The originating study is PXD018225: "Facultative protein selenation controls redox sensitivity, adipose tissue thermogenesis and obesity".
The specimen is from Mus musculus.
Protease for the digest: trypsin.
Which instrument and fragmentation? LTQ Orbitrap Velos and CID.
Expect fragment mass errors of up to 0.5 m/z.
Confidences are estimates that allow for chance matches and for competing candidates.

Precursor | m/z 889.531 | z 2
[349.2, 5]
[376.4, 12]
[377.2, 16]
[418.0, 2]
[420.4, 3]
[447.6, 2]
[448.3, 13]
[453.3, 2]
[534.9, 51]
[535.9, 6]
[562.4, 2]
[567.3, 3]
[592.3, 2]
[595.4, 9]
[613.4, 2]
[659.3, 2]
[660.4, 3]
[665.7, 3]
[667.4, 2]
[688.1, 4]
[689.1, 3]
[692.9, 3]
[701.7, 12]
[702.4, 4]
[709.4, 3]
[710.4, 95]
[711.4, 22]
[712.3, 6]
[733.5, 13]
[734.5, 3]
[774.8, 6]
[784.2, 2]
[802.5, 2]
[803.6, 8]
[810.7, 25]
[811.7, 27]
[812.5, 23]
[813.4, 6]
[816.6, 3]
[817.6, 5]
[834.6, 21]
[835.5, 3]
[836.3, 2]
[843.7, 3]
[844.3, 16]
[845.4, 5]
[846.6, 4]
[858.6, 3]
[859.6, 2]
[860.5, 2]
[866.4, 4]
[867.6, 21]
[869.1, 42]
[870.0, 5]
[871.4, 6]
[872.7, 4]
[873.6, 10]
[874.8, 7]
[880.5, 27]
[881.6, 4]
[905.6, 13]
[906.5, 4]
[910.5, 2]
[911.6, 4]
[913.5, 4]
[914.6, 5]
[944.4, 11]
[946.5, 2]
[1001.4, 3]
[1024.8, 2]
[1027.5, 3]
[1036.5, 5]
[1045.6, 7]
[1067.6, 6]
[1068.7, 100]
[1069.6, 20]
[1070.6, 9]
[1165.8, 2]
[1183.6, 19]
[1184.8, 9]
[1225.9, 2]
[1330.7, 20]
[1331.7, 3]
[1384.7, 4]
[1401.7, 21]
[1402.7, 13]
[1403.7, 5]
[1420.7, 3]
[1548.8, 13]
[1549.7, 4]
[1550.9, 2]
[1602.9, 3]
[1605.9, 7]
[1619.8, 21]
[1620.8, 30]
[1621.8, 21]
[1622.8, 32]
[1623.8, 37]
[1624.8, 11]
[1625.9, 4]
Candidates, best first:
1) (tmt)-FAFDYATK(tmt)K(tmt)	high, 99%
Theoretical neutral mass: 1777.0383 Da | Bond coverage: 8 of 8 | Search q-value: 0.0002 | Source protein: Isocitrate dehydrogenase [NAD] subunit, mitochondrial (Idh3b, Q91VA7) | Taxon: Mus musculus | Neutral mass: 1777.047 Da | Order not fixed by the main ion series: none
Annotated peaks: 1068.7 [y_5], 710.4 [b_4], 534.9 [y_5(2+)], 880.5 [prec-H2O(2+)], 711.4 [b_4 13C], 834.6 [y_3], 1401.7 [y_8], 1069.6 [y_5 13C], 1330.7 [y_7], 1183.6 [y_6], 377.2 [b_1], 448.3 [b_2], 905.6 [y_4], 733.5 [y_2], 376.4 [y_1], 701.7 [y_8(2+) or b_8(2+)], 944.4 [b_6], 873.6 [b_5], 1184.8 [y_6 13C], 595.4 [b_3], 1045.6 [b_7], 349.2 [a_1], 817.6 [y_3-NH3], 906.5 [y_4 13C], 1331.7 [y_7 13C], 835.5 [y_3 13C], 1027.5 [b_7-H2O], 567.3 [a_3], 420.4 [a_2], 734.5 [y_2 13C], 816.6 [y_3-H2O], 1165.8 [y_6-H2O], 592.3 [y_6(2+)], 453.3 [y_4(2+)]